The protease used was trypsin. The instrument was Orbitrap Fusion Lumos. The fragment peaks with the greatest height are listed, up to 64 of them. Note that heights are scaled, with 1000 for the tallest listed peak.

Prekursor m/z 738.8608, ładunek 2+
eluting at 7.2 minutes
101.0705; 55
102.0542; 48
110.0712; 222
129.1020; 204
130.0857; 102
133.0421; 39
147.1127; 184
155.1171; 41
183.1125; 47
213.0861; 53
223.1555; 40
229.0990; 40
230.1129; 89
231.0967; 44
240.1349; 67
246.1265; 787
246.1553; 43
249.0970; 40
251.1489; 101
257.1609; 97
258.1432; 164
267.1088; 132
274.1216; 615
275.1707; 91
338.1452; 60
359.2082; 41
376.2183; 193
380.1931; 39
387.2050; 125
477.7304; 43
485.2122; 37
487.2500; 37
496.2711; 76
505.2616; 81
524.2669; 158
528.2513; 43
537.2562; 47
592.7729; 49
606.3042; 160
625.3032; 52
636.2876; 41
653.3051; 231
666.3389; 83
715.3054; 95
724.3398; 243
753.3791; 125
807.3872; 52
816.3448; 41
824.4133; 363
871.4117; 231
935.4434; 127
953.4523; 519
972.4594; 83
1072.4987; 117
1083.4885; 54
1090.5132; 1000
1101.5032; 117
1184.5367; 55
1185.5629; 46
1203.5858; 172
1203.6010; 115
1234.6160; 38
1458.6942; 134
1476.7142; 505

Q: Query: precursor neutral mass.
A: A neutral mass of 1475.707 Da follows from (m/z − 1.00728) × 2.

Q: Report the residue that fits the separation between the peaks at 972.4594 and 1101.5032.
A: A residue mass of 129.0426, that of glutamate (E), matches the observed gap of 129.0438.

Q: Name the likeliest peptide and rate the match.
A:
1) C(cam)LIHEAFTETQK [99%]

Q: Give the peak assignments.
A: 101.0705 Q immonium; 102.0542 E immonium; 110.0712 H immonium; 129.1020 y1-H2O; 130.0857 y1-NH3; 133.0421 a1; 147.1127 y1; 213.0861 internal-TE-H2O; 223.1555 internal-IH-CO; 230.1129 internal-TQ; 231.0967 internal-TE; 246.1265 a2; 249.0970 internal-HE-H2O; 251.1489 internal-IH; 257.1609 y2-H2O; 258.1432 y2-NH3; 267.1088 internal-HE; 274.1216 b2; 275.1707 y2; 338.1452 internal-HEA; 359.2082 a3; 376.2183 y3; 380.1931 internal-IHE; 387.2050 b3; 477.7304 b8-H2O²⁺; 485.2122 internal-HEAF; 487.2500 y4-H2O; 496.2711 a4; 505.2616 y4; 524.2669 b4; 592.7729 b10-H2O²⁺; 606.3042 y5; 653.3051 b5; 724.3398 b6; 753.3791 y6; 807.3872 y7-NH3; 824.4133 y7; 871.4117 b7; 935.4434 y8-H2O; 953.4523 y8; 972.4594 b8; 1072.4987 y9-H2O; 1083.4885 b9-H2O; 1090.5132 y9; 1101.5032 b9; 1184.5367 b10-H2O; 1203.6010 y10; 1476.7142 precursor